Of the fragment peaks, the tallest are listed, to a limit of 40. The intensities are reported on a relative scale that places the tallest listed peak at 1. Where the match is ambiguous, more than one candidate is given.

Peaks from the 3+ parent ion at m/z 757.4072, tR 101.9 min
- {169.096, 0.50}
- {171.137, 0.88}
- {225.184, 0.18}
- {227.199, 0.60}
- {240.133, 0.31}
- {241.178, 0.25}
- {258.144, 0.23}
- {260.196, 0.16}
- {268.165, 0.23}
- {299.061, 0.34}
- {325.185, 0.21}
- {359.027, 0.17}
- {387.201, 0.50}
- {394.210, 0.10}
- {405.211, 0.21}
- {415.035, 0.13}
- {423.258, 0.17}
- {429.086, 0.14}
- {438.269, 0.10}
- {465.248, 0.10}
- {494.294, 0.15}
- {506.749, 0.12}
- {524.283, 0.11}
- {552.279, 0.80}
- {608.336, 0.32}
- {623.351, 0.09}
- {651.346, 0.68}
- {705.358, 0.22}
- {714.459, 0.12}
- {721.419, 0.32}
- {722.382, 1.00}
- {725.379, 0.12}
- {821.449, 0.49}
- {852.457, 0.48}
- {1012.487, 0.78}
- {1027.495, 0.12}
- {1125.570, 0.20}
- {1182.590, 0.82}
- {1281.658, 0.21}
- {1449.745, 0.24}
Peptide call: (cam)-LSFFVAVPAVGLC(cam)MLNAYLK
Posterior probability: 0.75
Assignments: 169.096 internal PA, 240.133 b(2)-H2O, 258.144 b(2), 260.196 y(2), 268.165 internal AVP, 325.185 internal PAVG, 387.201 b(3)-H2O, 394.210 internal FFV, 405.211 b(3), 423.258 y(3), 438.269 internal PAVGL, 465.248 internal FFVA, 494.294 y(4), 506.749 y(8)²⁺, 524.283 a(4), 552.279 b(4), 608.336 y(5), 623.351 a(5), 651.346 b(5), 721.419 y(6), 722.382 b(6), 725.379 y(13)²⁺, 821.449 b(7), 852.457 y(7), 1012.487 y(8), 1125.570 y(9), 1182.590 y(10), 1281.658 y(11), 1449.745 y(13)

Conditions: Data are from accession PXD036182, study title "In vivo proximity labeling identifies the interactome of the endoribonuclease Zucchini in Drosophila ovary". The sample was obtained from Drosophila melanogaster. The proteins underwent trypsin digestion. Measured on Orbitrap Eclipse (HCD).